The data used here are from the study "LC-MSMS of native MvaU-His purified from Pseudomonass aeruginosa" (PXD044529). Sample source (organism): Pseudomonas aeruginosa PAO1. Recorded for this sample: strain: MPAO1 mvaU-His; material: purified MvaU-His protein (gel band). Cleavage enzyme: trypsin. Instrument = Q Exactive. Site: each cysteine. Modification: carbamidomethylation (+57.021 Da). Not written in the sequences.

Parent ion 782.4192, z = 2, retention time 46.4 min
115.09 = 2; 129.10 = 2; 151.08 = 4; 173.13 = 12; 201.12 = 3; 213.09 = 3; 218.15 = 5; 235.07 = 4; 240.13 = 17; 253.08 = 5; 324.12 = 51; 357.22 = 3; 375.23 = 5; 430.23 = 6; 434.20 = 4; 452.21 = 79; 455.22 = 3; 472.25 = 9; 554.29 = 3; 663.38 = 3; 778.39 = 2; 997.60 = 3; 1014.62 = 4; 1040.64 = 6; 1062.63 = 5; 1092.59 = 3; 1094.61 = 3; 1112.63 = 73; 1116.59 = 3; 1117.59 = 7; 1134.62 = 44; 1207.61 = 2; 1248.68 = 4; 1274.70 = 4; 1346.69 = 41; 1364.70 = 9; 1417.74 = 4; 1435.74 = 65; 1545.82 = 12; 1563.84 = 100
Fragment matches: 218.15: y2, 452.21: y4, 1092.59: y10, 1207.61: y11, 201.12: b2, 357.22: b3, 472.25: b4, 997.60: b9, 1112.63: b10, 1346.69: b12, 1417.74: b13, 129.10: y1-18, 434.20: y4-18, 455.22: b4-17, 554.29: b5-17, 1094.61: b10-18, 173.13: a2, 1563.84: prec, 213.09: DP internal, 235.07: PD[Cation:Na] internal
Top hit: SLRDVISLLDPDAK with a sodium ion in place of a proton (+21.982 Da); the site is not settled
Reliability: probable, 90%
Organism: Pseudomonas aeruginosa
Measured neutral mass: 1562.824 Da